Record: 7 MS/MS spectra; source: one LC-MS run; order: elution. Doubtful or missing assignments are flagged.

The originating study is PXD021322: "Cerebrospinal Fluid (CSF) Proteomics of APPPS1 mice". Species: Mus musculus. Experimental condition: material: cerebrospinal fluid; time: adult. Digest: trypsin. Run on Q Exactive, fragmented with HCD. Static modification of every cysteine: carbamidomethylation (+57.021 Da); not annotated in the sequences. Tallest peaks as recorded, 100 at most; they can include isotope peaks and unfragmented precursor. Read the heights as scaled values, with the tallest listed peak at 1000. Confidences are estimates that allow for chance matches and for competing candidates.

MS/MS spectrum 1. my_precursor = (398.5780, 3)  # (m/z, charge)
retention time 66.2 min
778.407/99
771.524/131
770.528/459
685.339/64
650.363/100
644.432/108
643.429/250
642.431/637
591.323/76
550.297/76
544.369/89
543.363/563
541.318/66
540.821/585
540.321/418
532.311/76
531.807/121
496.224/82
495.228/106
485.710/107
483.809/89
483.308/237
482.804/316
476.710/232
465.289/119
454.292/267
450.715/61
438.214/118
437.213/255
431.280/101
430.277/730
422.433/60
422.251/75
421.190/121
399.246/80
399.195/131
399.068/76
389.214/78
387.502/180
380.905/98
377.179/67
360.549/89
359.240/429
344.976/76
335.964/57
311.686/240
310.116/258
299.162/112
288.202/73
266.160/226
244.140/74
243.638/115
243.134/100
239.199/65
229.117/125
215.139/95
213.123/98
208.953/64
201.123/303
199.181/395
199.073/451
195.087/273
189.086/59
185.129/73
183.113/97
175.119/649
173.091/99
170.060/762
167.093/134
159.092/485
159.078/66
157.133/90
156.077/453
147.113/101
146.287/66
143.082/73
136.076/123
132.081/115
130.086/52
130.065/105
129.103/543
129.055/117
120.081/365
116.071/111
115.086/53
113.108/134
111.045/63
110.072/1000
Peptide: LDGHKVLAALR as its M+1 isotope, probability 99%
Species: Mus musculus
Fragment annotation: 110.07 = immonium H, 430.28 = y4, 175.12 = y1, 642.43 = y6, 540.82 = y10++ 13C, 543.36 = y5, 770.53 = y7, 359.24 = y3, 540.32 = y10++, 482.80 = y9++, 201.12 = a2, 454.29 = y8++, 310.12 = internal-DGH, 643.43 = y6 13C, 483.31 = y9++ 13C, 229.12 = b2, 531.81 = y10-NH3++, 644.43 = y6 13C2, 431.28 = y4 13C, 650.36 = b6, 483.81 = y9++ 13C2, 360.55 = y10+++, 544.37 = y5 13C, 532.31 = y10-NH3++ 13C, 422.25 = internal-GHKV, 288.20 = y2, 541.32 = y10++ 13C2

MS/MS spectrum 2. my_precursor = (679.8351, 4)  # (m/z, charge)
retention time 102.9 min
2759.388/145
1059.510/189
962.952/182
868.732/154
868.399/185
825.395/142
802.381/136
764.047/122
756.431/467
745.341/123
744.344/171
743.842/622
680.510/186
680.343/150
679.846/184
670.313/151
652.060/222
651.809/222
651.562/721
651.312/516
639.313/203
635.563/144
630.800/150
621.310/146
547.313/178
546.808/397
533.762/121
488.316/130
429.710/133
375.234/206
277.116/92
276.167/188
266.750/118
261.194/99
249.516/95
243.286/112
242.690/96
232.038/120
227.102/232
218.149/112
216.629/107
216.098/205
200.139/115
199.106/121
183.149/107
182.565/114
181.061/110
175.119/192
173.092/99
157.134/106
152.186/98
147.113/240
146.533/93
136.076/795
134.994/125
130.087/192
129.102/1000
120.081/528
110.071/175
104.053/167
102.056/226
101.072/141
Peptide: LPEGTTPEKYLGAEYMQSVGNM(ox)RK as its M+1 isotope, probability 45%; else LPEGTTPEKYLGAEYM(ox)QSVGNMRK as its M+1 isotope, probability 10%
Positional isomers that this scan does not fully resolve.
Fragment annotation for the leading candidate: 129.10 = y1-H2O, 136.08 = immonium Y, 651.56 = y23++++ 13C, 743.84 = y13++, 651.31 = y23++++, 147.11 = y1, 102.06 = immonium E, 652.06 = y23++++ 13C3, 651.81 = y23++++ 13C2, 130.09 = y1-NH3, 744.34 = y13++ 13C, 104.05 = immonium M, 621.31 = y5, 825.40 = b8, 101.07 = immonium Q, 533.76 = y9++, 183.15 = a2

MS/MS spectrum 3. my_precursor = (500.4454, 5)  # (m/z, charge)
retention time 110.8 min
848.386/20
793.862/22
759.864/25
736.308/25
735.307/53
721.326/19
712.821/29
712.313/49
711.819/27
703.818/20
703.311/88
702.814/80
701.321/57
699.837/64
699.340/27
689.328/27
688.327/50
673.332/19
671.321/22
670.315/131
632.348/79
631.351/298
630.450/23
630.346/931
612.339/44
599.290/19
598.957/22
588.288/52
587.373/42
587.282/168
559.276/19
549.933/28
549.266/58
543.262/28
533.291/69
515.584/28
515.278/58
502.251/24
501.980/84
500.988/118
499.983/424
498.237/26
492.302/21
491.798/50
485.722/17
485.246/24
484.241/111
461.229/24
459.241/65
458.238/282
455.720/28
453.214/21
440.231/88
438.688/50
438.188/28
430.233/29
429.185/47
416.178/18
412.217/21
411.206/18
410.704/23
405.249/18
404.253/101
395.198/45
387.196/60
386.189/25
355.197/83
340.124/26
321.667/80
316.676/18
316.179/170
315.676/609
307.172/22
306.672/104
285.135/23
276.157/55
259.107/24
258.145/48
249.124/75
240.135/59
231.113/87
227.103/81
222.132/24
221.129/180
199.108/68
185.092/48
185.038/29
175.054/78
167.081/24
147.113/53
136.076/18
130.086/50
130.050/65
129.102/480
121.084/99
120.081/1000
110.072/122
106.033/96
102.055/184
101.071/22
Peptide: unknown

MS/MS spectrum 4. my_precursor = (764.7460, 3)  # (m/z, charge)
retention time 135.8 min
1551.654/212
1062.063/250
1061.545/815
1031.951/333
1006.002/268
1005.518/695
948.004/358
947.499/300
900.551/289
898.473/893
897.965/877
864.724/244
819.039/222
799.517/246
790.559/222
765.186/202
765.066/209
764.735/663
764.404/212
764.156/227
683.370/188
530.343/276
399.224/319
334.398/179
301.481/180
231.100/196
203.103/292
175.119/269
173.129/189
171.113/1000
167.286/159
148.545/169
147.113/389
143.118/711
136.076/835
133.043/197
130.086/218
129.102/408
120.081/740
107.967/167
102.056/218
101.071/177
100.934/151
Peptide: AVLDVAETGTEAAAATGVIGGIRK + a sodium ion in place of a proton (+21.982 Da) (site open), probability 40%
Fragment annotation: 171.11 = b2, 898.47 = y19++ 13C, 897.97 = y19++, 1061.55 = y22++, 143.12 = a2, 129.10 = y1-H2O, 147.11 = y1, 948.00 = y20++ 13C, 399.22 = b4, 947.50 = y20++, 203.10 = internal-TE-CO, 900.55 = y9, 530.34 = y5, 799.52 = y8, 130.09 = y1-NH3, 102.06 = immonium E, 231.10 = internal-TE

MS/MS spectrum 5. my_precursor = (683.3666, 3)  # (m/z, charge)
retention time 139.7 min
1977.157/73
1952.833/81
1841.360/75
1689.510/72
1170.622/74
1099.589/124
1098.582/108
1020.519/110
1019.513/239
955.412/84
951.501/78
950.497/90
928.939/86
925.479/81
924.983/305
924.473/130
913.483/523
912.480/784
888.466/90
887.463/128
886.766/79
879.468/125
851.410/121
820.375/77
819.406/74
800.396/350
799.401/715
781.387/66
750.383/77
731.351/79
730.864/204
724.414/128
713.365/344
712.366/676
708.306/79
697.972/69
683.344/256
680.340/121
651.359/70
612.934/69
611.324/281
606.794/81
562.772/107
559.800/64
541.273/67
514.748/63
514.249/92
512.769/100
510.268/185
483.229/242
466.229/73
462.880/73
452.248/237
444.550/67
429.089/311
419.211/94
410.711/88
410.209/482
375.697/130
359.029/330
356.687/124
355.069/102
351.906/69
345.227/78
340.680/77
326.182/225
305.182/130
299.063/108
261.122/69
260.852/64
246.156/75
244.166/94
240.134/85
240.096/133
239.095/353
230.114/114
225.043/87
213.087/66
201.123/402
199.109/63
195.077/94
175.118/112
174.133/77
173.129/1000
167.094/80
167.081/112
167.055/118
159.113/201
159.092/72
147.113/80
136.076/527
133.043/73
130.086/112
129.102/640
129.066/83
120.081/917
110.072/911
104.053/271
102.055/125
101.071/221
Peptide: SLPGRGDPVASVLSPYFGTK, probability 90%
Species: Mus musculus
Fragment annotation: 173.13 = a2, 120.08 = immonium F, 912.48 = y8, 799.40 = y7, 712.37 = y6, 129.10 = y1-H2O, 136.08 = immonium Y, 913.48 = y8 13C, 201.12 = b2, 713.37 = y6 13C, 483.23 = internal-PGRGD, 1019.51 = b11-H2O, 452.25 = y4, 510.27 = b11-H2O++, 305.18 = y3, 879.47 = b9, 1099.59 = y10 13C, 356.69 = y6++, 130.09 = y1-NH3, 1020.52 = b11-H2O 13C, 1098.58 = y10, 950.50 = b10, 147.11 = y1, 951.50 = b10 13C, 174.13 = a2 13C, 781.39 = y7-H2O, 559.80 = b12-H2O++

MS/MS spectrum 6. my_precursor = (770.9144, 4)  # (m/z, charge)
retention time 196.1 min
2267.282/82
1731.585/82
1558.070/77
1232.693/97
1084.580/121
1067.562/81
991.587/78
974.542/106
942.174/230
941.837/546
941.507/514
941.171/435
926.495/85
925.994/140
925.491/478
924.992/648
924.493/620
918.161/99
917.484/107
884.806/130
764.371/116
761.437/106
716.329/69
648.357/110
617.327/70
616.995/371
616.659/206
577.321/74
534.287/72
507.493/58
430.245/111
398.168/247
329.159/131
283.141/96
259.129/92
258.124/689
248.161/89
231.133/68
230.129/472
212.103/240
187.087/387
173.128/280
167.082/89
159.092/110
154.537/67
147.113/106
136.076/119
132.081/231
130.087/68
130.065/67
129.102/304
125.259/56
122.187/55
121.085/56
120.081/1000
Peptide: AWAVARLSQTFPNADFAEITKLATDLTK as its M+2 isotope, probability 90%
Species: Mus musculus
Fragment annotation: 120.08 = immonium F, 258.12 = b2, 924.99 = y17++ 13C, 924.49 = y17++, 941.84 = y26+++ 13C2, 941.51 = y26+++ 13C, 925.49 = y17++ 13C2, 230.13 = a2, 941.17 = y26+++, 617.00 = y17+++ 13C, 129.10 = y1-H2O, 398.17 = internal-PNAD, 212.10 = internal-PN, 942.17 = y26+++ 13C3, 616.66 = y17+++, 925.99 = y17++ 13C3, 329.16 = b3, 1084.58 = b10, 159.09 = immonium W, 648.36 = y6, 917.48 = y25+++, 761.44 = y7, 147.11 = y1, 1232.69 = y11, 283.14 = internal-PNA, 259.13 = b2 13C, 248.16 = y2, 1067.56 = b10-NH3, 577.32 = y5, 534.29 = b10-NH3++, 617.33 = y17+++ 13C2, 130.09 = y1-NH3, 231.13 = a2 13C, 121.09 = immonium F 13C

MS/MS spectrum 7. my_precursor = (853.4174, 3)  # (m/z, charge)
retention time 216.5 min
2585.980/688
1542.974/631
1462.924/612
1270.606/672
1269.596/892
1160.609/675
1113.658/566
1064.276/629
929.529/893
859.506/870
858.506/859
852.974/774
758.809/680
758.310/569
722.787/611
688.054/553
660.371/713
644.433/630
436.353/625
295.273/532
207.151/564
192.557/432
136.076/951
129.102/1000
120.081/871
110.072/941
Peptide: DPEEDDRSEELEALASLLQELR as its M+1 isotope, probability 60%
Fragment annotation: 929.53 = y8, 859.51 = y7 13C, 858.51 = y7, 758.81 = b13++ 13C, 722.79 = b12++, 758.31 = b13++, 1113.66 = y10